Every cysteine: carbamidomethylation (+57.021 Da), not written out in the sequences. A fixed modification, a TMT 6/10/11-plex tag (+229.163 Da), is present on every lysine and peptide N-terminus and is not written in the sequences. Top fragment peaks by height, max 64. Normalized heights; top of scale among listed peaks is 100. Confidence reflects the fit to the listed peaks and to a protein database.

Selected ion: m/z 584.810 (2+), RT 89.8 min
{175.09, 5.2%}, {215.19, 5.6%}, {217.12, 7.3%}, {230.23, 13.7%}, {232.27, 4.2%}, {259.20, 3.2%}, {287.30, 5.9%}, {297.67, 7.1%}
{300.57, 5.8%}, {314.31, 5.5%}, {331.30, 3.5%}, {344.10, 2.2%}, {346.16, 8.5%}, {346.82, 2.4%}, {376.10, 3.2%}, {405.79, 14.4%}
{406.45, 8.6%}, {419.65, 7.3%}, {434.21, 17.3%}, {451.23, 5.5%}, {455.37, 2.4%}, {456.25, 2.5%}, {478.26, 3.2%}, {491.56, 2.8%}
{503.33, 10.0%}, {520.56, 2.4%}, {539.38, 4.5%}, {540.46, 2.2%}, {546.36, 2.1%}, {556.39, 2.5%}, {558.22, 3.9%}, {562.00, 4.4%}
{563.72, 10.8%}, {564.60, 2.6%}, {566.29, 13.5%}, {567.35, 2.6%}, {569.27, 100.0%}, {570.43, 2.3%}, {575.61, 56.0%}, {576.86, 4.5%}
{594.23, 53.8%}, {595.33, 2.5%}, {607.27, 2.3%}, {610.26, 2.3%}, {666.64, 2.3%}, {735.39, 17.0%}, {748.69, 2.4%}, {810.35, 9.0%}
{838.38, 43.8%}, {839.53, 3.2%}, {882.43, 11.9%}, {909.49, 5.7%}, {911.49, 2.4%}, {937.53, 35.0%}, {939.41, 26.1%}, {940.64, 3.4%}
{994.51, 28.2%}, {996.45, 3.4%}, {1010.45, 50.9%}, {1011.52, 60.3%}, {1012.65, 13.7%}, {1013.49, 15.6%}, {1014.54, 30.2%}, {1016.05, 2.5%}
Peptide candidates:
  GFCPFVGR (0.99)
Molecular formula: C51[13C]4H82N13[15N]O12S
Monoisotopic mass: 1167.6062 Da
Intensity explained: 40%
Bond coverage: 7 of 7
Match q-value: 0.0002
Protein: Signal peptidase complex catalytic subunit SEC11 (PAPYR_965, A0ABQ8UXP8)
Taxon: Paratrimastix pyriformis
Peak assignments: 175.09 -> y1, 215.19 -> y2-NH3, 232.27 -> y2, 259.20 -> a1, 287.30 -> b1, 331.30 -> y3, 434.21 -> b2, 478.26 -> y4, 558.22 -> y5-NH3, 566.29 -> a3, 575.61 -> prec-H2O++, 594.23 -> b3, 595.33 -> b3 isotope, 735.39 -> y6, 838.38 -> b5, 839.53 -> b5 isotope, 882.43 -> y7, 909.49 -> a6, 937.53 -> b6, 994.51 -> b7

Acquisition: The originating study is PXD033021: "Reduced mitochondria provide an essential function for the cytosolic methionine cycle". This sample is of Paratrimastix pyriformis origin. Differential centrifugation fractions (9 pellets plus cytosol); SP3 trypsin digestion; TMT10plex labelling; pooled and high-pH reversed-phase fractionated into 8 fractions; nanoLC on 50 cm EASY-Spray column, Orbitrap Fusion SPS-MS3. Conditions of this sample: material: cells; tmt channels: differential centrifugation subcellular fractions (LOPIT). Digested with trypsin. Recorded with CID fragmentation (instrument: Orbitrap Fusion). MS2 resolution: low (0.5 m/z tolerance).